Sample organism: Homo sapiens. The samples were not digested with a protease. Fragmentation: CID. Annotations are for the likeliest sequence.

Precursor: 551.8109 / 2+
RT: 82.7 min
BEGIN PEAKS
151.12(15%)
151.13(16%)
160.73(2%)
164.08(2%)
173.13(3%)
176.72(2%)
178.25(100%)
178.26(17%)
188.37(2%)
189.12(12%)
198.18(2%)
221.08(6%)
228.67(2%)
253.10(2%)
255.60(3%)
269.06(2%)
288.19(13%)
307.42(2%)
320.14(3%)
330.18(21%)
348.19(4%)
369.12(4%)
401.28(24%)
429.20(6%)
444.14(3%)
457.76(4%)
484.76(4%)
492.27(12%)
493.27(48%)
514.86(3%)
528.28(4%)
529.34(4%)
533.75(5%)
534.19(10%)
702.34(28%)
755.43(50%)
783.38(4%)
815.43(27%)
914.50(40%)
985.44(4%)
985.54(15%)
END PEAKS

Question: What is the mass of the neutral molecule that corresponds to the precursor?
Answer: Multiplying (m/z − 1.00728) by 2 gives a neutral mass of 1101.607 Da.

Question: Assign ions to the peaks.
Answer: 189.12 is y2 | 288.19 is y3 | 401.28 is y4 | 529.34 is y6 | 755.43 is y8 | 348.19 is b3 | 702.34 is b7 | 815.43 is b8 | 914.50 is b9 | 985.54 is b10 | 330.18 is b3-H2O

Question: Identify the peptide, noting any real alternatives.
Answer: FSIPEGALVAV, firm

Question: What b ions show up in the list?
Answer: b3, b7, b8, b9 and b10.

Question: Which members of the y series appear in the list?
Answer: y2, y3, y4, y6 and y8.

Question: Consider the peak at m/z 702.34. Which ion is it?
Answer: Assignment for m/z 702.34: b7, i.e. the first 7 residues (FSIPEGA), charge 1+.

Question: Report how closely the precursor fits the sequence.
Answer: With a calculated m/z of 551.8108, the error comes to +0.2 ppm.